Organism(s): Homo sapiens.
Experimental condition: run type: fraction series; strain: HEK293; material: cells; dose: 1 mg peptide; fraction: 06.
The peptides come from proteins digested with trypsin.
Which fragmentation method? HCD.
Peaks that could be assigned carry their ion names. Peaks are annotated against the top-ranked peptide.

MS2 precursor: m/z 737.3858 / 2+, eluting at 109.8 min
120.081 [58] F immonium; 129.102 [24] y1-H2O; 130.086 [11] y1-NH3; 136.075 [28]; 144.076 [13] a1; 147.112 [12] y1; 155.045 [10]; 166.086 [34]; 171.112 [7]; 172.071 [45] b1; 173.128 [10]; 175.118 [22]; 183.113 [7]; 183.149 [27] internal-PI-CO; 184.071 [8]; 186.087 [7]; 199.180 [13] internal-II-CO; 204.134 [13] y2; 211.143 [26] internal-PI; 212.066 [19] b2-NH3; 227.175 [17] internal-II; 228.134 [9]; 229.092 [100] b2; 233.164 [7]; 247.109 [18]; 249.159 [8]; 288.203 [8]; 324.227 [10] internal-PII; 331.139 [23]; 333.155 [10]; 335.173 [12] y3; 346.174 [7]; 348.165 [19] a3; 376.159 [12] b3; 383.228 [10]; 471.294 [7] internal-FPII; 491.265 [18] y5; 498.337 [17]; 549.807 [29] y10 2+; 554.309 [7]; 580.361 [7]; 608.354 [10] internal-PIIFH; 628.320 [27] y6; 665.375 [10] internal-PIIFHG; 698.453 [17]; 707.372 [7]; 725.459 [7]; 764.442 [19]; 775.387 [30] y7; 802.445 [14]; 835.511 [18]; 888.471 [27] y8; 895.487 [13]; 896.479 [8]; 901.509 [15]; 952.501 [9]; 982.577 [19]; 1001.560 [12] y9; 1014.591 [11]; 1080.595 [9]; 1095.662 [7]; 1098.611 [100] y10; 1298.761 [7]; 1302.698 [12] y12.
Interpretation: [+43.0058]-QGFPIIFHGVMGK, almost certain, 99%
Elemental formula: C69H104N18O16S
Precursor mass error: -1.9 ppm
Matched intensity: 62%
Backbone bonds with an ion: 11 of 12
Taxon: Homo sapiens
Measured neutral mass: 1472.757 Da
Order not fixed by the main ion series: G9-V10